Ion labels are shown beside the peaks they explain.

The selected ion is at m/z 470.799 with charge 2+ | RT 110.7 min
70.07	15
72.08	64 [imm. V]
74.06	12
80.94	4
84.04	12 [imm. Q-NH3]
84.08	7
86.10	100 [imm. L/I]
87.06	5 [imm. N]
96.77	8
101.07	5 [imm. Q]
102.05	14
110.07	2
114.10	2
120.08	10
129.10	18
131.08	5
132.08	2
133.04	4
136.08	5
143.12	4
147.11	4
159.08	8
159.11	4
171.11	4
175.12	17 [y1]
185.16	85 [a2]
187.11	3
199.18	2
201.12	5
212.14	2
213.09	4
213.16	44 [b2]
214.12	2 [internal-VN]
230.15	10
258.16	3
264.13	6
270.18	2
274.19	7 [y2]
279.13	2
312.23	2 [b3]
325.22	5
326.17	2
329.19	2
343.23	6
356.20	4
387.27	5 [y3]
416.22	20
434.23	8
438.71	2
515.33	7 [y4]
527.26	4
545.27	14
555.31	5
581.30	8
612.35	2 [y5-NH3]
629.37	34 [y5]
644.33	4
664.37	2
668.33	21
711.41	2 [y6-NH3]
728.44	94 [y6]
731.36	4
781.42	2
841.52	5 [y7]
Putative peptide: VIVNQIVR (confidence 99%)
Modified residues: none | Share of listed intensity explained: 63% | Backbone bonds with an ion: 7 of 7 | Measured neutral mass: 939.583 Da | Order not fixed by the main ion series: none

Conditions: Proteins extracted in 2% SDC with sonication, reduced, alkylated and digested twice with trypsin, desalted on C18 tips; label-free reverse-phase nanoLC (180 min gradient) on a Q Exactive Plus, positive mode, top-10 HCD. Experimental condition: organism: Synechococcus; treatment: cyanophage infection. The enzyme used for digestion was trypsin. Fragment ions were generated by HCD.